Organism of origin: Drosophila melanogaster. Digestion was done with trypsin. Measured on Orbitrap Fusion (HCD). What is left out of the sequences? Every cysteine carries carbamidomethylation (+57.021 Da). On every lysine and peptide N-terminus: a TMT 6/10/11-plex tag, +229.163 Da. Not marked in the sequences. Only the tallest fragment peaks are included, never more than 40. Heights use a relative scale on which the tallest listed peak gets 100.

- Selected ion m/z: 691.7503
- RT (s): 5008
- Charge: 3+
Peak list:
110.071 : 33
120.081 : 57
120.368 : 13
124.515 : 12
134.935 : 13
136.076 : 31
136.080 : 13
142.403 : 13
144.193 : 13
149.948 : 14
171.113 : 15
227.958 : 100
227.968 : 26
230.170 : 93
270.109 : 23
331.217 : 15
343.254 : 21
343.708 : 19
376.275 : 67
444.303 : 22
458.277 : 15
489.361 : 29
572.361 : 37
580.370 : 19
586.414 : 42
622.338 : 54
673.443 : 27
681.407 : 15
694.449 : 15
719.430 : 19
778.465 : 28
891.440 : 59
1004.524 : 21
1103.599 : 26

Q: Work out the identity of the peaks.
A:
ion	m/z
y1	376.275
y2	489.361
y3	586.414
y4	673.443
b1	331.217
b3	622.338
b6	891.440
b7	1004.524
b8	1103.599
int PGD	270.109
immonium Y	136.076
whole tag	230.170

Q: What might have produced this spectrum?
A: TYQPGDIVIAISPIK (very high)

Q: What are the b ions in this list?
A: b1, b3, b6, b7 and b8.